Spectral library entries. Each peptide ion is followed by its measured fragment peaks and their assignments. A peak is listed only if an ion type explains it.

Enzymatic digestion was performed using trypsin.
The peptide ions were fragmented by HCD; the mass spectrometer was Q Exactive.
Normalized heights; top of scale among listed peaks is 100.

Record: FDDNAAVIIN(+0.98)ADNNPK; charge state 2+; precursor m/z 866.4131
120.081;23 (imm(F))
129.102;12 (y1-H2O)
244.164;10 (y2)
257.124;10 (int. NAA)
301.113;9 (int. DNA)
378.128;9 (b3)
472.255;14 (y4)
563.207;21 (b5)
587.277;13 (y5)
617.216;17 (b6-NH3)
634.245;16 (b6)
658.314;19 (y6)
716.283;19 (b7-NH3)
733.310;10 (b7)
773.341;40 (y7)
886.423;60 (y8)
999.508;100 (y9)
1098.578;52 (y10)
1169.615;43 (y11)
1240.653;10 (y12)
Chance of being right: 0.98

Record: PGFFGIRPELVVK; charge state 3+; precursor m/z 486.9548
102.055;14 (imm(E))
120.080;78 (imm(F))
127.086;24 (a2)
129.102;59 (y1-H2O)
130.086;38 (y1-NH3)
147.112;74 (y1)
155.081;40 (b2)
173.128;11 (y3^2)
185.164;41 (int. LV-CO)
213.158;30 (int. LV)
246.180;31 (y2)
302.148;16 (b3)
501.260;16 (b9^2)
505.820;13 (y9^2)
557.801;23 (b10^2)
579.354;25 (y10^2)
652.886;24 (y11^2)
653.390;26 (y11^2 13C)
681.398;100 (y12^2)
1114.590;17 (b10)
Chance of being right: 0.99

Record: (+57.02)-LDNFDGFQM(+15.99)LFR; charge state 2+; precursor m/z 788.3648
120.080;15 (imm(F))
143.117;100 (a1)
175.118;17 (y1)
258.144;9 (a2)
286.138;26 (b2)
322.185;9 (y2)
400.180;24 (b3)
435.270;5 (y3)
547.249;6 (b4)
582.305;5 (y4)
646.366;6 (y5-CH4SO)
710.361;9 (y5)
850.452;14 (y7-CH4SO)
857.422;4 (y6)
914.451;24 (y7)
965.477;13 (y8-CH4SO)
1029.477;24 (y8)
1112.550;9 (y9-CH4SO)
1176.545;11 (y9)
1226.590;12 (y10-CH4SO)
1290.587;17 (y10)
1341.614;10 (y11-CH4SO)
1405.610;14 (y11)
Chance of being right: 0.85